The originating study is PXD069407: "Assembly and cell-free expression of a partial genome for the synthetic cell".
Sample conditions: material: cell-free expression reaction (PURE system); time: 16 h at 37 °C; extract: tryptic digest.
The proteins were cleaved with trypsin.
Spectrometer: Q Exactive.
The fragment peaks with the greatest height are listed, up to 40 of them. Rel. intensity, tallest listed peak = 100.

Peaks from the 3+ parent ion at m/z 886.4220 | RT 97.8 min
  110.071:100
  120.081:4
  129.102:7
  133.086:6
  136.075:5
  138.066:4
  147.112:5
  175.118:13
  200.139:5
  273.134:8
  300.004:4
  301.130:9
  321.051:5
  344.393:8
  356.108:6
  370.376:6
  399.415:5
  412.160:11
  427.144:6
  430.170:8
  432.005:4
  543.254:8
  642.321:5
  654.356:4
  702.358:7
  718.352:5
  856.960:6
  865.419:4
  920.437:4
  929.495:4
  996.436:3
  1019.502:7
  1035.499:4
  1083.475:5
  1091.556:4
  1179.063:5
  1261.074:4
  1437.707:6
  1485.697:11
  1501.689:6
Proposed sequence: HYEIVFMVHPDQSEQVPGM(ox)IER
Certainty: weak
Next best: HYEIVFM(ox)VHPDQSEQVPGMIER - very weak
The peaks do not settle the modification site.
Measured neutral mass: 2656.244 Da
Assignments (best match):
  110.071:100 "H immonium"
  120.081:4 "F immonium"
  129.102:7 "n/a"
  133.086:6 "n/a"
  136.075:5 "Y immonium"
  138.066:4 "n/a"
  147.112:5 "n/a"
  175.118:13 "y1+"
  200.139:5 "n/a"
  273.134:8 "a2+"
  300.004:4 "n/a"
  301.130:9 "b2+"
  321.051:5 "n/a"
  344.393:8 "n/a"
  356.108:6 "n/a"
  370.376:6 "n/a"
  399.415:5 "n/a"
  412.160:11 "b3-H2O+"
  427.144:6 "n/a"
  430.170:8 "b3+"
  432.005:4 "n/a"
  543.254:8 "b4+"
  642.321:5 "b5+"
  654.356:4 "y6-CH4SO+"
  702.358:7 "n/a"
  718.352:5 "y6+"
  856.960:6 "n/a"
  865.419:4 "n/a"
  920.437:4 "b7+"
  929.495:4 "n/a"
  996.436:3 "n/a"
  1019.502:7 "b8+"
  1035.499:4 "n/a"
  1083.475:5 "n/a"
  1091.556:4 "n/a"
  1179.063:5 "y20++"
  1261.074:4 "n/a"
  1437.707:6 "n/a"
  1485.697:11 "n/a"
  1501.689:6 "y13+"